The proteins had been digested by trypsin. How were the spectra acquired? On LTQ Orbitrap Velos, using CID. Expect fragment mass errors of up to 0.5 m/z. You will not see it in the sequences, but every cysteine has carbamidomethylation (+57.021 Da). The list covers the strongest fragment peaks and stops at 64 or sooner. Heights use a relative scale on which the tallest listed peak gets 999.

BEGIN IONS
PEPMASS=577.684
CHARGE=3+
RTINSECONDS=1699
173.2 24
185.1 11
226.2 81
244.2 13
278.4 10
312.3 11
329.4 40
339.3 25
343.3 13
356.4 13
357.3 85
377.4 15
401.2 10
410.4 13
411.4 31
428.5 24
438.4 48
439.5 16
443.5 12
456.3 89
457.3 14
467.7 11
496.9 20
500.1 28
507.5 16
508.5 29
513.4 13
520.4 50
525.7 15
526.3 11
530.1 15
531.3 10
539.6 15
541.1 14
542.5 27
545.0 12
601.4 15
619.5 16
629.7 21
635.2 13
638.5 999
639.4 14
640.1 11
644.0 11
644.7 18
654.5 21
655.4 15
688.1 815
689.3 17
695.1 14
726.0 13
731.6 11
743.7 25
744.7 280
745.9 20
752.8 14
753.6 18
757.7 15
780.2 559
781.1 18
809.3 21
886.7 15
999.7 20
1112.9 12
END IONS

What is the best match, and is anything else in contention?
ATALVYPEELK(+8.01)PILR(+10.01), probability 0.99

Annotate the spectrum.
* 173.2 = b2
* 226.2 = b3-H2O
* 329.4 = a4
* 357.3 = b4
* 411.4 = y3
* 428.5 = a5
* 438.4 = b5-H2O
* 439.5 = b5-H2O iso1
* 456.3 = b5
* 457.3 = b5 iso1
* 496.9 = y12+++
* 520.4 = y13+++
* 629.7 = y10-H2O++
* 638.5 = y10++
* 688.1 = y11++
* 744.7 = y12++
* 780.2 = y13++

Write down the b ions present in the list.
b2, b4 and b5.

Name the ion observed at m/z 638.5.
The ion observed at m/z 638.5 is y10++. It represents the last 10 residues (YPEELKPILR), charge 2+.